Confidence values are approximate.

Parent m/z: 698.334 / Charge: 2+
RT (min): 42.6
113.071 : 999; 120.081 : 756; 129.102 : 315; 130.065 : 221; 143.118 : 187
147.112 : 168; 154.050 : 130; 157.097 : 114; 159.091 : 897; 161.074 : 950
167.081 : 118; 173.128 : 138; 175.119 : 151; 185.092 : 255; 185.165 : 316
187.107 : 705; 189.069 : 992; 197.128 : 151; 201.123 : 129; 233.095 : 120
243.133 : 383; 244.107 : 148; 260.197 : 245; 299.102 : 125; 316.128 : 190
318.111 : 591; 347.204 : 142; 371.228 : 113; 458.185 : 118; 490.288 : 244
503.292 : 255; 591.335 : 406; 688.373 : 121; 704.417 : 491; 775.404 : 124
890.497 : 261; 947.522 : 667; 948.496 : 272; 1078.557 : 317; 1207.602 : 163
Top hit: GMEMGWLTTELK - 0.99
Neutral mass: 1394.653 Da
Identified fragments: 129.102 is y1-H2O | 147.112 is y1 | 159.091 is imm(W) | 161.074 is a2 | 189.069 is b2 | 243.133 is int EL | 244.107 is int GW | 260.197 is y2 | 318.111 is b3 | 371.228 is y3-H2O | 490.288 is y4 | 591.335 is y5 | 704.417 is y6 | 890.497 is y7 | 947.522 is y8 | 1078.557 is y9 | 1207.602 is y10

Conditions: Sample source (organism): Homo sapiens. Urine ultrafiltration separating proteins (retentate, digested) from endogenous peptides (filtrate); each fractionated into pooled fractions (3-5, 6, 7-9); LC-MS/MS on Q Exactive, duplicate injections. Conditions of this sample: material: urine; clinical group: healthy; extract: protein fraction (ultrafiltration retentate, digested); fraction: fraction 3-5; method: LC-MS/MS, Q Exactive. Fragmentation used: HCD.